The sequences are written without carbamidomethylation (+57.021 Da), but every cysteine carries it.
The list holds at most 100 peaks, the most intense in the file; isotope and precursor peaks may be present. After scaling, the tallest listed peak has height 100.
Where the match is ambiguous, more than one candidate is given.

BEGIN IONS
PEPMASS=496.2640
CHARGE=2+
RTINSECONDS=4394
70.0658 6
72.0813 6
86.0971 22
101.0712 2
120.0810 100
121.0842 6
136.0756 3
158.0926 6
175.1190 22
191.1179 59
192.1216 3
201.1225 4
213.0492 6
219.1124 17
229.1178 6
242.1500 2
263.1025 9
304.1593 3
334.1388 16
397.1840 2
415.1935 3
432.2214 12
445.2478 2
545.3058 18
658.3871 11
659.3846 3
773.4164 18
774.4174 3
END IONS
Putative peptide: AFDLLQER (near certain, 99%)
Modifications: none
Molecular formula: C44H70N12O14
Calculated mass: 990.5134 Da
Cleavages seen: 6 of 7
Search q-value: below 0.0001
Fragment annotation:
86.0971: immonium L/I
101.0712: immonium Q
120.0810: immonium F
121.0842: immonium F 13C
158.0926: y1-NH3+
175.1190: y1+
191.1179: a2+
192.1216: a2+ 13C
201.1225: DL-CO internal
219.1124: b2+
229.1178: DL internal
242.1500: LQ internal
263.1025: FD internal
304.1593: y2+
334.1388: b3+
415.1935: y3-NH3+
432.2214: y3+
545.3058: y4+
658.3871: y5+
659.3846: y5+ 13C
773.4164: y6+
774.4174: y6+ 13C

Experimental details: Taxon: Microbacterium sp. LEw-1055. Recorded for this sample: strain: Viu22. The peptides come from proteins digested with trypsin. These spectra were measured on Q Exactive HF.